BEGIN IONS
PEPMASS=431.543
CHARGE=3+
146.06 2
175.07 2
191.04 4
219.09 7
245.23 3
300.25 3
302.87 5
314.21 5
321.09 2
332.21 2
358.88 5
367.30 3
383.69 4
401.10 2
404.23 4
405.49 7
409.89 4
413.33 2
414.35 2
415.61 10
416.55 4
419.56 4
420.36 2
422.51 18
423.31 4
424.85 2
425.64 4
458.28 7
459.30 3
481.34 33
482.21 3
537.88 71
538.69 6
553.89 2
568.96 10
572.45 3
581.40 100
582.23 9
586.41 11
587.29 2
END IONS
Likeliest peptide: MSIVEEDGEKR - very high
Modifications: none; Explained intensity: 66%; Backbone bonds with an ion: 4 of 10; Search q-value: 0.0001; Precursor neutral mass: 1291.607 Da
Assignments:
m/z 367.30: y6++
m/z 481.34: y8++ +VE
m/z 537.88: y9++ +I
m/z 581.40: y10++ +S
m/z 219.09: b2 +MS
m/z 586.41: y5-H2O
m/z 191.04: a2
m/z 422.51: b8-H2O++ or y7-H2O++
m/z 587.29: y5-H2O iso1

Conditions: Origin (species): Magallana gigas. Sample conditions: material: gill mitochondria; extract: phosphoprotein-enriched mitochondrial proteins. Proteolysis: trypsin. Fragment masses are of low resolution, good to about 0.5 m/z.